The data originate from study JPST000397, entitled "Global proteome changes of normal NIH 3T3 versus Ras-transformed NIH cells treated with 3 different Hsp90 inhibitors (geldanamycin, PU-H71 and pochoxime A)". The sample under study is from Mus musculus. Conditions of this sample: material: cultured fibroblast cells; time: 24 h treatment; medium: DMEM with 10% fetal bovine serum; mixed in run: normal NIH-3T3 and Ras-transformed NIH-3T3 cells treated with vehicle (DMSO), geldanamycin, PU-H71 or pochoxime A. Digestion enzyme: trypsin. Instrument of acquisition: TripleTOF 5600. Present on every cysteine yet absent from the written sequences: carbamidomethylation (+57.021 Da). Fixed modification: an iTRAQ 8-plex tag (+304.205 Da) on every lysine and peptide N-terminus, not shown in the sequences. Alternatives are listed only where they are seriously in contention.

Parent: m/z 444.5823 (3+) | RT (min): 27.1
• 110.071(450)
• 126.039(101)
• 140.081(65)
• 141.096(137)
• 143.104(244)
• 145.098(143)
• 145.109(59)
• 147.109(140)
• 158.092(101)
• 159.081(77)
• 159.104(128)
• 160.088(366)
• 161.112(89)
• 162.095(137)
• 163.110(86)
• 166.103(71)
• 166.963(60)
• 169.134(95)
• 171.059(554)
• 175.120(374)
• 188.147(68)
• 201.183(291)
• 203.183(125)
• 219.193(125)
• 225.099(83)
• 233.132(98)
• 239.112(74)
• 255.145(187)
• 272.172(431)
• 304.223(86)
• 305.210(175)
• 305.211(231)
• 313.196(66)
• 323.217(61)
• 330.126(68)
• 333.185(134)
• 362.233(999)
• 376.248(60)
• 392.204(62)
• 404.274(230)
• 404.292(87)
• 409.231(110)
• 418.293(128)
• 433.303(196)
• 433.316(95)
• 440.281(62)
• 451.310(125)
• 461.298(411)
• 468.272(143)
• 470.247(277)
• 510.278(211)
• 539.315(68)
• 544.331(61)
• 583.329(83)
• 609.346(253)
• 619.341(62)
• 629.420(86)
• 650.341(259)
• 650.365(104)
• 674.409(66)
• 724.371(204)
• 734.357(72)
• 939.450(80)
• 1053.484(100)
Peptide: VMDVIHSAR
Match confidence: confident
Modifications: only the fixed ones; Molecular formula: C50[13C]7H98N17[15N]O16S; Theoretical neutral mass: 1330.7334 Da; Precursor mass error: -6.3 ppm; Matched intensity: 20%; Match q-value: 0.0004; Protein match: CDP-diacylglycerol--glycerol-3-phosphate 3-phosphatidyltransferase, mitochondrial (Pgs1, Q8BHF7); Order taken from the database: M2-D3, S7-A8
Ions assigned: 110.071 [immonium H] | 158.092 [y(1)-NH3] | 175.120 [y(1)] | 305.211 [tag ion] | 333.185 [y(3)] | 404.274 [b(1)] | 470.247 [y(4)] | 583.329 [y(5)] | 650.341 [b(3)]